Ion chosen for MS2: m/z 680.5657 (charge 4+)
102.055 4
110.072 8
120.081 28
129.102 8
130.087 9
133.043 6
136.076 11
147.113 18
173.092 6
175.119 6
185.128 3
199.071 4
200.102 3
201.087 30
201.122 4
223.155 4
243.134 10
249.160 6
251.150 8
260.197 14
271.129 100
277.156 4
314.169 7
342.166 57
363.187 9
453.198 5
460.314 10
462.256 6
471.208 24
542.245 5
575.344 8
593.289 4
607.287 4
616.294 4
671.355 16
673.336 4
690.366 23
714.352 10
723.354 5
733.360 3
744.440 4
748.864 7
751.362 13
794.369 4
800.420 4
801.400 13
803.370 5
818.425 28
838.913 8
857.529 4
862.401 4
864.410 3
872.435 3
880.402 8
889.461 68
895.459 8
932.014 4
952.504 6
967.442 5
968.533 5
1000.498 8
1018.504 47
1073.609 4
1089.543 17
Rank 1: LYELHTYHSSLTC(cam)FSEGTMVSEK - 0.99
PTMs: carbamidomethylation on C13
Calculated monoisotopic mass: 2718.2306 Da
Precursor mass error: +1.2 ppm
Matched intensity: 25%
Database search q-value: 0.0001
Neutral mass: 2718.234 Da
Peak labels:
* 120.081 = imm(F)
* 147.113 = y1
* 751.362 = y7
* 136.076 = imm(Y)
* 714.352 = b12-H2O^2+
* 363.187 = y3
* 130.087 = y1-NH3
* 129.102 = y1-H2O
* 110.072 = imm(H)
* 880.402 = y8
* 133.043 = imm(C(cam))
* 462.256 = y4
* 249.160 = a2
* 173.092 = y3-H2O^2+
* 723.354 = b12^2+
* 803.370 = b13^2+
* 967.442 = y9
* 616.294 = b10^2+
* 277.156 = b2
* 102.055 = imm(E)
* 607.287 = b10-H2O^2+
* 862.401 = y8-H2O
* 794.369 = b13-H2O^2+
* 593.289 = y5
* 733.360 = y7-H2O

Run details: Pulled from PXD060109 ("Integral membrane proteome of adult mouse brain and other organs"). Origin (species): Mus musculus. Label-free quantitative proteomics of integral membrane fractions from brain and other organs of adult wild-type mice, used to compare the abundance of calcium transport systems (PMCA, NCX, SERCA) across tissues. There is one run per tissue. The sample: genotype: wild type; material: spleen; extract: integral membrane fraction (carbonate-extracted); time: adult. Protease: trypsin.